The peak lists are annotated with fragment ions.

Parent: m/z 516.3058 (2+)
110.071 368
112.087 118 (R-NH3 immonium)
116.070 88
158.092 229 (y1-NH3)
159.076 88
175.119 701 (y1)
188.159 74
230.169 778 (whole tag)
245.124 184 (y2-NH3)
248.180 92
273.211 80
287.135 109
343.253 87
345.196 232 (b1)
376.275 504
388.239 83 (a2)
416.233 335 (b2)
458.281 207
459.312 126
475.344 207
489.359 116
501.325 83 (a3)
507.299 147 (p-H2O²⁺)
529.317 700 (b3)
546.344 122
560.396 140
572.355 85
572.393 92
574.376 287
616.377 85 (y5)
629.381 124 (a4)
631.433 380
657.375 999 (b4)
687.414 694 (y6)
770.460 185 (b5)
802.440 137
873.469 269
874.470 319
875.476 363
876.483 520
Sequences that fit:
#1 [+229.1629]-DALQISR	very strong, 99%
Modified residues: a TMT 6/10/11-plex tag on the N-terminus
Chemical formula: C41[13C]4H79N12[15N]O14
Theoretical neutral mass: 1030.5974 Da
Error: -0.3 ppm
Explained intensity: 54%
Bonds covered: 6 of 6
Precursor neutral mass: 1030.597 Da
Residues the ladder does not order: none

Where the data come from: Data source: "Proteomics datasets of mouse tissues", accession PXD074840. Biological source: Mus musculus. Conditions of this sample: strain: C57BL/6N; sex: male and female mixed in TMT set. The digestion used trypsin. The mass spectrometer used was Orbitrap Exploris 240, with HCD as the fragmentation method.